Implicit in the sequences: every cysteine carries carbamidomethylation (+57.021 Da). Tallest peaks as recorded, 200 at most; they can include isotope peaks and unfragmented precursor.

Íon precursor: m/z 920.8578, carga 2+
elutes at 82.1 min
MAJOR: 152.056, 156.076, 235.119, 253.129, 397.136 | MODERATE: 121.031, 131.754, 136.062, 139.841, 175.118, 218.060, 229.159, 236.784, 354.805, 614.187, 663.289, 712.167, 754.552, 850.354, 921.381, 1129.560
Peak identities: 156.076 y1, 218.060 b2, 235.119 y2-H2O, 253.129 y2, 614.187 b6-H3PO4, 712.167 b6, 1129.560 y10
Putative peptide: GCDS(+79.97)PDPDTSYVLTPH, 85% or another sequence or form, 15%
Modified residues: phosphorylation on S4
Chemical formula: C74H110N19O32PS
Theoretical neutral mass: 1839.7023 Da
Error: -0.7 ppm
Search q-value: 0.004
Observed mass: 1839.701 Da
Termini: one end was not made by the enzyme

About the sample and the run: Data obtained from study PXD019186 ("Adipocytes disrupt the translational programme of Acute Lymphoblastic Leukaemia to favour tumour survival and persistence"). Source organism: Homo sapiens. Recorded for this sample: strain: Nalm-6; material: leukaemia cells isolated from co-culture; health: acute lymphoblastic leukaemia; medium: RPMI 1640 with 10% FBS; extract: phosphopeptides (TiO2 enrichment). The peptides result from digestion with trypsin. MS/MS acquired on Q Exactive.